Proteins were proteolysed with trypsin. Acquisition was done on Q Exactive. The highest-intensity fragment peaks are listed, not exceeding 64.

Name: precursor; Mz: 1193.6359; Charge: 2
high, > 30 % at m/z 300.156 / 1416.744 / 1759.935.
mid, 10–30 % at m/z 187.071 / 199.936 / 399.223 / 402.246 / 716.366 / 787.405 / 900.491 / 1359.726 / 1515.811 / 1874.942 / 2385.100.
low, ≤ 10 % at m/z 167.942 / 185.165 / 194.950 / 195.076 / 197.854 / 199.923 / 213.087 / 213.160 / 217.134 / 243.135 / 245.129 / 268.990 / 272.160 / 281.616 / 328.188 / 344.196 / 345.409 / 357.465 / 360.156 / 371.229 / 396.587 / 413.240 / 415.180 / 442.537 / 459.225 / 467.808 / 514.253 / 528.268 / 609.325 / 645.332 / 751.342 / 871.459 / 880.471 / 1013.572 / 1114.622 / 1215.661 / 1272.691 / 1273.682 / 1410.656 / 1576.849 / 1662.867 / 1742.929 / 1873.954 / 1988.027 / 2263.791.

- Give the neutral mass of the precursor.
  (m/z − 1.00728) × 2 = 2385.257 Da.

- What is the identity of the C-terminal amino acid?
  That is arginine (R).

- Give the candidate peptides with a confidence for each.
  GELVLDPFVGSGTTLLAAQDLNR
How sure: 0.99

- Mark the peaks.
  - 402.246: y3
- 645.332: y5
- 716.366: y6
- 787.405: y7
- 900.491: y8
- 1013.572: y9
- 1114.622: y10
- 1215.661: y11
- 1272.691: y12
- 1359.726: y13
- 1416.744: y14
- 1515.811: y15
- 1662.867: y16
- 1759.935: y17
- 880.471: y17^2
- 187.071: b2
- 300.156: b3
- 399.223: b4
- 871.459: b8
- 609.325: b6-H2O
- 272.160: a3
- 371.229: a4
- 185.165: int LV-CO
- 213.087: int DP
- 213.160: int LV
- 217.134: int PF-CO
- 243.135: int EL
- 245.129: int PF
- 328.188: int VLD
- 344.196: int PFV
- 360.156: int DPF
- 459.225: int DPFV

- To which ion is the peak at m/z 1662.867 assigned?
  The ion at m/z 1662.867 is y16, corresponding to the last 16 residues (FVGSGTTLLAAQDLNR), charge 1+.

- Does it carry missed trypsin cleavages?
  None.

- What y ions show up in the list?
  y3, y5, y6, y7, y8, y9, y10, y11, y12, y13, y14, y15, y16 and y17.